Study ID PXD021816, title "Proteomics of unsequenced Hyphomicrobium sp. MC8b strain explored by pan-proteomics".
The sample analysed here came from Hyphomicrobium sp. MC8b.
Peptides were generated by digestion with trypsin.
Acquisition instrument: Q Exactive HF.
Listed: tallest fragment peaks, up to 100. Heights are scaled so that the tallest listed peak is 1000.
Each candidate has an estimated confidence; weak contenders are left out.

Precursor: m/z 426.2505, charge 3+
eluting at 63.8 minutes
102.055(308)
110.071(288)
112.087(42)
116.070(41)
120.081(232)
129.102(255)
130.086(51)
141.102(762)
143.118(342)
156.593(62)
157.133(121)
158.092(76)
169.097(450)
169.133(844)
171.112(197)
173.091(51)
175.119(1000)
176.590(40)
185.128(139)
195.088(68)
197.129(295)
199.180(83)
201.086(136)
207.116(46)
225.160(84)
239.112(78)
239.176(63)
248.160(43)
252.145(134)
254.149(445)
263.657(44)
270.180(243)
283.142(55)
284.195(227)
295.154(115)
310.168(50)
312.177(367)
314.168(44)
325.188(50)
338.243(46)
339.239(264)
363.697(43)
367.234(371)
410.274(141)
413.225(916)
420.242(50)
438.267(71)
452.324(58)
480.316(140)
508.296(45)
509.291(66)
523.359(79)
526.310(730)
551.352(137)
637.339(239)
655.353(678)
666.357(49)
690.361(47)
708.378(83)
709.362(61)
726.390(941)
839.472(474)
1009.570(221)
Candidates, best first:
* APVGLLAELTHR 99%
Mods: none
Calculated mass: 1275.7299 Da
Precursor error: -0.2 ppm
Explained intensity: 87%
Bond coverage: 10 of 11
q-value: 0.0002
Precursor neutral mass: 1275.730 Da
Order not shown by the fragments: A1-P2
Fragment ions:
* 102.055 = E immonium
* 110.071 = H immonium
* 112.087 = R-NH3 immonium
* 141.102 = a2
* 143.118 = int. GL-CO
* 156.593 = y2++
* 157.133 = int. LA-CO
* 158.092 = y1-NH3
* 169.097 = b2
* 169.133 = int. PV-CO
* 171.112 = int. GL
* 173.091 = int. AE-CO
* 175.119 = y1
* 185.128 = int. LA
* 197.129 = int. PV
* 201.086 = int. AE
* 207.116 = y3++
* 239.112 = int. TH
* 254.149 = int. PVG
* 263.657 = y4++
* 270.180 = int. VGL
* 284.195 = int. GLL
* 295.154 = y2-NH3
* 312.177 = y2
* 325.188 = b4
* 363.697 = y6++
* 367.234 = int. PVGL
* 410.274 = a5
* 413.225 = y3
* 420.242 = y7++
* 438.267 = b5
* 480.316 = int. PVGLL
* 508.296 = y4-H2O
* 523.359 = a6
* 526.310 = y4
* 551.352 = b6
* 637.339 = y5-H2O
* 655.353 = y5
* 708.378 = y6-H2O
* 709.362 = y6-NH3
* 726.390 = y6
* 839.472 = y7
* 1009.570 = y9